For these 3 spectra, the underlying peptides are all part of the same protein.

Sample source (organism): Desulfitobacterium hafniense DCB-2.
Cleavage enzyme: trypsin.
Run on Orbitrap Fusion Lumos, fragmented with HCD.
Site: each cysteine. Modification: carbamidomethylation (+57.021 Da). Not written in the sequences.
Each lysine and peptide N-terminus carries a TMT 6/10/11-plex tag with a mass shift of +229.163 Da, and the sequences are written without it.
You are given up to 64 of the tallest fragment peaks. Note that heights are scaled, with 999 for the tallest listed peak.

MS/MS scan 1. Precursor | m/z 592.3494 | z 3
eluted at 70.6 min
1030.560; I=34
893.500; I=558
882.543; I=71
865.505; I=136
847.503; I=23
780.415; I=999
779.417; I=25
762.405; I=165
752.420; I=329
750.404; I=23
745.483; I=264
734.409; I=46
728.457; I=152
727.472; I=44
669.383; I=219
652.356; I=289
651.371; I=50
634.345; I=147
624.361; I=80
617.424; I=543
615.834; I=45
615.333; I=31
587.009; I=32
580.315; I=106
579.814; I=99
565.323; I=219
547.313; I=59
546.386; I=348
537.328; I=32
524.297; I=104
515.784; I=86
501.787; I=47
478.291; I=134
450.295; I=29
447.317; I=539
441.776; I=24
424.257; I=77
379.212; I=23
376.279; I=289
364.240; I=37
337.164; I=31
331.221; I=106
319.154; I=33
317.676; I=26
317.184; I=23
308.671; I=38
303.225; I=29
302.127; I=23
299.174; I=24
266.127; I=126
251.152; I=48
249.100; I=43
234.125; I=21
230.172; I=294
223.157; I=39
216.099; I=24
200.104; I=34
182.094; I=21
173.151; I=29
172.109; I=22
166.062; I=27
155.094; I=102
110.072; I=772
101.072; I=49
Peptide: TFSSQLHQAVAK
Posterior probability: 99%
Marked peaks:
1030.560; I=34 "b7"
893.500; I=558 "b6"
882.543; I=71 "y6"
865.505; I=136 "a6"
847.503; I=23 "?"
780.415; I=999 "b5"
779.417; I=25 "?"
762.405; I=165 "b5-H2O"
752.420; I=329 "a5"
750.404; I=23 "?"
745.483; I=264 "y5"
734.409; I=46 "?"
728.457; I=152 "y5-NH3"
727.472; I=44 "?"
669.383; I=219 "?"
652.356; I=289 "b4"
651.371; I=50 "?"
634.345; I=147 "b4-H2O"
624.361; I=80 "a4"
617.424; I=543 "y4"
615.834; I=45 "b9^2 13C"
615.333; I=31 "b9^2"
587.009; I=32 "?"
580.315; I=106 "b8^2 13C"
579.814; I=99 "b8^2"
565.323; I=219 "b3"
547.313; I=59 "b3-H2O"
546.386; I=348 "y3"
537.328; I=32 "a3"
524.297; I=104 "?"
515.784; I=86 "b7^2"
501.787; I=47 "?"
478.291; I=134 "b2"
450.295; I=29 "a2"
447.317; I=539 "y2"
441.776; I=24 "y6^2"
424.257; I=77 "?"
379.212; I=23 "int. QLH"
376.279; I=289 "y1"
364.240; I=37 "?"
337.164; I=31 "int. HQA"
331.221; I=106 "b1"
319.154; I=33 "?"
317.676; I=26 "?"
317.184; I=23 "?"
308.671; I=38 "?"
303.225; I=29 "a1"
302.127; I=23 "?"
299.174; I=24 "int. QAV"
266.127; I=126 "int. HQ"
251.152; I=48 "int. LH"
249.100; I=43 "?"
234.125; I=21 "?"
230.172; I=294 "cleaved tag"
223.157; I=39 "int. LH-CO"
216.099; I=24 "int. SQ"
200.104; I=34 "int. QA"
182.094; I=21 "?"
173.151; I=29 "?"
172.109; I=22 "int. QA-CO"
166.062; I=27 "?"
155.094; I=102 "?"
110.072; I=772 "imm H"
101.072; I=49 "imm Q"

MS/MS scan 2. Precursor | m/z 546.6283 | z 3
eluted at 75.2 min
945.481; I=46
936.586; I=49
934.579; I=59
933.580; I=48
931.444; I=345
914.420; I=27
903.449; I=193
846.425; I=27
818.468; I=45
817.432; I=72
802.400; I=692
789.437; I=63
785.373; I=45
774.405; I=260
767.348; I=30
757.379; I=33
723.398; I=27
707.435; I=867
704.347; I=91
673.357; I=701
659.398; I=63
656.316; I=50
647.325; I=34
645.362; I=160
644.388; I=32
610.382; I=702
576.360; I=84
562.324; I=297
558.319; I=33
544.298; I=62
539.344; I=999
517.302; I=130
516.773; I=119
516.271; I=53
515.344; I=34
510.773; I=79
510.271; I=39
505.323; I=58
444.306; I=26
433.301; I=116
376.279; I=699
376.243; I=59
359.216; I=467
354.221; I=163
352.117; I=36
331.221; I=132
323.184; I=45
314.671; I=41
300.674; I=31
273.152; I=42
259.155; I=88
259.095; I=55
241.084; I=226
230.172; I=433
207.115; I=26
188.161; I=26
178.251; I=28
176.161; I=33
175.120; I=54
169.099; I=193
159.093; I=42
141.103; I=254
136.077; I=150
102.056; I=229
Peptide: EWQEEPAYK
Posterior probability: 99%
Marked peaks:
945.481; I=46 "?"
936.586; I=49 "?"
934.579; I=59 "?"
933.580; I=48 "?"
931.444; I=345 "b5"
914.420; I=27 "b5-NH3"
903.449; I=193 "a5"
846.425; I=27 "?"
818.468; I=45 "y5-H2O"
817.432; I=72 "?"
802.400; I=692 "b4"
789.437; I=63 "?"
785.373; I=45 "b4-NH3"
774.405; I=260 "a4"
767.348; I=30 "?"
757.379; I=33 "?"
723.398; I=27 "?"
707.435; I=867 "y4"
704.347; I=91 "?"
673.357; I=701 "b3"
659.398; I=63 "?"
656.316; I=50 "?"
647.325; I=34 "?"
645.362; I=160 "a3"
644.388; I=32 "?"
610.382; I=702 "y3"
576.360; I=84 "?"
562.324; I=297 "?"
558.319; I=33 "?"
544.298; I=62 "?"
539.344; I=999 "y2"
517.302; I=130 "a2"
516.773; I=119 "?"
516.271; I=53 "?"
515.344; I=34 "?"
510.773; I=79 "?"
510.271; I=39 "?"
505.323; I=58 "?"
444.306; I=26 "?"
433.301; I=116 "?"
376.279; I=699 "y1"
376.243; I=59 "?"
359.216; I=467 "b1"
354.221; I=163 "y4^2"
352.117; I=36 "?"
331.221; I=132 "a1"
323.184; I=45 "?"
314.671; I=41 "?"
300.674; I=31 "?"
273.152; I=42 "?"
259.155; I=88 "?"
259.095; I=55 "int. EE"
241.084; I=226 "int. EE-H2O"
230.172; I=433 "cleaved tag"
207.115; I=26 "?"
188.161; I=26 "?"
178.251; I=28 "?"
176.161; I=33 "?"
175.120; I=54 "?"
169.099; I=193 "int. PA"
159.093; I=42 "imm W"
141.103; I=254 "int. PA-CO"
136.077; I=150 "imm Y"
102.056; I=229 "imm E"

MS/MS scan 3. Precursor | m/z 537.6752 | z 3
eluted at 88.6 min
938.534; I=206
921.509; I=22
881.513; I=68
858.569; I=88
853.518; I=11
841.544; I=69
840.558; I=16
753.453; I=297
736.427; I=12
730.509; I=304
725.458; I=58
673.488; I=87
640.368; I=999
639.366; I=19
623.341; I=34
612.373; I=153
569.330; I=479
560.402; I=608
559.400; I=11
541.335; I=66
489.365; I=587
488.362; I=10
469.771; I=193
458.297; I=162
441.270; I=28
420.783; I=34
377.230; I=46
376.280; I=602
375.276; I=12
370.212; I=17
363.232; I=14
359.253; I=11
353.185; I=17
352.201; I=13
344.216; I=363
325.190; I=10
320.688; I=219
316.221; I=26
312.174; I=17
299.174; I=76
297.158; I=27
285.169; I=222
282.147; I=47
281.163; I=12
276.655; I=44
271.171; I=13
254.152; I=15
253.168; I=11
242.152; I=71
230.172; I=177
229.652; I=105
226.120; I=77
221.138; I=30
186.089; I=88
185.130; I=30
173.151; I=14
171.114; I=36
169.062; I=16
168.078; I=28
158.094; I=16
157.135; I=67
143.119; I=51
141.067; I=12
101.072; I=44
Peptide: NPQAIQGLALK
Posterior probability: 99%
Marked peaks:
938.534; I=206 "b7"
921.509; I=22 "b7-NH3"
881.513; I=68 "b6"
858.569; I=88 "y6"
853.518; I=11 "a6"
841.544; I=69 "y6-NH3"
840.558; I=16 "?"
753.453; I=297 "b5"
736.427; I=12 "b5-NH3"
730.509; I=304 "y5"
725.458; I=58 "a5"
673.488; I=87 "y4"
640.368; I=999 "b4"
639.366; I=19 "?"
623.341; I=34 "b4-NH3"
612.373; I=153 "a4"
569.330; I=479 "b3"
560.402; I=608 "y3"
559.400; I=11 "?"
541.335; I=66 "a3"
489.365; I=587 "y2"
488.362; I=10 "?"
469.771; I=193 "?"
458.297; I=162 "?"
441.270; I=28 "b2"
420.783; I=34 "?"
377.230; I=46 "?"
376.280; I=602 "y1"
375.276; I=12 "?"
370.212; I=17 "int. AIQG"
363.232; I=14 "?"
359.253; I=11 "y1-NH3"
353.185; I=17 "?"
352.201; I=13 "?"
344.216; I=363 "b1"
325.190; I=10 "?"
320.688; I=219 "?"
316.221; I=26 "a1"
312.174; I=17 "?"
299.174; I=76 "int. IQG"
297.158; I=27 "int. PQA"
285.169; I=222 "?"
282.147; I=47 "?"
281.163; I=12 "?"
276.655; I=44 "?"
271.171; I=13 "?"
254.152; I=15 "?"
253.168; I=11 "?"
242.152; I=71 "int. IQ"
230.172; I=177 "cleaved tag"
229.652; I=105 "?"
226.120; I=77 "int. PQ"
221.138; I=30 "?"
186.089; I=88 "int. QG"
185.130; I=30 "int. AI"
173.151; I=14 "?"
171.114; I=36 "int. GL"
169.062; I=16 "?"
168.078; I=28 "?"
158.094; I=16 "int. QG-CO"
157.135; I=67 "int. AI-CO"
143.119; I=51 "int. GL-CO"
141.067; I=12 "?"
101.072; I=44 "imm Q"

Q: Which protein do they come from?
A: Hydantoinase/oxoprolinase (Dhaf_2734, B8FWE8).

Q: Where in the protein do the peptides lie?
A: TFSSQLHQAVAK (195-206), NPQAIQGLALK (369-379), EWQEEPAYK (398-406).

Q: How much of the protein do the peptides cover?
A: Of the 559 residues in the protein, the peptides cover 32, or 6%.